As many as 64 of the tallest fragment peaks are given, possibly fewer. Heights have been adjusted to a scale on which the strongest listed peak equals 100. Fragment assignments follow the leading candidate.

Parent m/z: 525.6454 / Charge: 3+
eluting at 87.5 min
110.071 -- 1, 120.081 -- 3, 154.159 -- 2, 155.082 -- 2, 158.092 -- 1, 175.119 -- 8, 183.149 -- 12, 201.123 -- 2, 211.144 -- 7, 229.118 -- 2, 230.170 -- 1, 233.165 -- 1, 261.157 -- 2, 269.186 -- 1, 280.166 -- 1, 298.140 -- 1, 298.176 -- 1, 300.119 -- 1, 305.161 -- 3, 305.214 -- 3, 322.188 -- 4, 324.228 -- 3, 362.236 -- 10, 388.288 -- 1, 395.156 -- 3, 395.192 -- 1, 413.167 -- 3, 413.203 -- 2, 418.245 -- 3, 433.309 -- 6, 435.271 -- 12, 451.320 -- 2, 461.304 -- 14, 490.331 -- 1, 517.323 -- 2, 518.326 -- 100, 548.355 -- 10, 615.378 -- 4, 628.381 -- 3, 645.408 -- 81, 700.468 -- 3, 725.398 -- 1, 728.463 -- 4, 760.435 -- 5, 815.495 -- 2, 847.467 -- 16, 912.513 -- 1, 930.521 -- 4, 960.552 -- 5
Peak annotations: 175.119: y1 +R, 322.188: y2 +F, 435.271: y3 +L, 548.355: y4 +I, 645.408: y5 +P, 760.435: y6 +D, 847.467: y7 +S, 960.552: y8 +L, 362.236: b1 +(tmtpro)-G, 461.304: b2 +V, 518.326: b3 +G, 615.378: b4 +P, 728.463: b5 +L, 815.495: b6 +S, 930.521: b7 +D, 158.092: y1-NH3, 305.161: y2-NH3, 418.245: y3-NH3, 628.381: y5-NH3, 912.513: b7-H2O, 433.309: a2, 490.331: a3, 700.468: a5, 155.082: internal GP, 183.149: internal PL-CO, 201.123: internal LS, 211.144: internal PL, 280.166: internal PLS-H2O, 298.176: internal PLS, 300.119: internal SDP, 324.228: internal PIL, 413.203: internal PLSD, 120.081: imm. F, 305.214: intact tag
Call: (tmtpro)-GVGPLSDPILFR
Reliability: confident
Calculated mass: 1573.9153 Da
Explained intensity: 93%
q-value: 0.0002
From protein: Netrin receptor DCC (Dcc, Q63155)
Location: 1029-1040
Species: Rattus norvegicus

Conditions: This one is from Rattus norvegicus. Digest: trypsin. MS/MS acquired on Q Exactive HF.